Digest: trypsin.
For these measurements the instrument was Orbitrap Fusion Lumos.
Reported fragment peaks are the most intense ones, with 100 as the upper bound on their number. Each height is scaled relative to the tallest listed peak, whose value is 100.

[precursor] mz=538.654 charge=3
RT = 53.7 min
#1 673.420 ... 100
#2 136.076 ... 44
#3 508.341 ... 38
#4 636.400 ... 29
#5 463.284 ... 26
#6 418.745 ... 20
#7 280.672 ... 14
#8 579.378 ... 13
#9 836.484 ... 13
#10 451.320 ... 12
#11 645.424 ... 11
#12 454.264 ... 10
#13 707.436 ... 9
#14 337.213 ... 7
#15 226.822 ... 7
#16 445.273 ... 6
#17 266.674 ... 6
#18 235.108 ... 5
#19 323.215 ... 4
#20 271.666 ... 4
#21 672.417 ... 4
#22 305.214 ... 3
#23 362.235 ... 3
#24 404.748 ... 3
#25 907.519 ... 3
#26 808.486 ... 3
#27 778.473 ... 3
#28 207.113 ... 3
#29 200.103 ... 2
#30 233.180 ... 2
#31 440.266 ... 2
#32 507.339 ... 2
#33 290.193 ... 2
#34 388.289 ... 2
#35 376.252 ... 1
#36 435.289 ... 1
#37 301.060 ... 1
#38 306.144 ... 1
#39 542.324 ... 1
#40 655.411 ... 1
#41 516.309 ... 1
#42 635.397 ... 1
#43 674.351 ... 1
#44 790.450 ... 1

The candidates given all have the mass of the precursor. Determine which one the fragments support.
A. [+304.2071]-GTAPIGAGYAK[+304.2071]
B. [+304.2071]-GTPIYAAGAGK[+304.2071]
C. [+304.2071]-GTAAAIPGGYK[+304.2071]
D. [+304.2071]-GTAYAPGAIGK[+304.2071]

The answer is B. Matching the b and y ions to the spectrum gives 3 for A, 12 for B, 3 for C and 4 for D.

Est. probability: 0.99
Labelled peaks:
m/z 136.076: immonium Y
m/z 200.103: int AAG
m/z 207.113: int YA-CO
m/z 235.108: int YA
m/z 290.193: y3²⁺
m/z 305.214: tag ion
m/z 306.144: int YAA
m/z 362.235: b1
m/z 435.289: a2
m/z 445.273: b2-H2O
m/z 451.320: y1
m/z 463.284: b2
m/z 508.341: y2
m/z 542.324: b3-H2O
m/z 579.378: y3
m/z 636.400: y4
m/z 645.424: a4
m/z 655.411: b4-H2O
m/z 673.420: b4
m/z 707.436: y5
m/z 778.473: y6
m/z 808.486: a5
m/z 836.484: b5
m/z 907.519: b6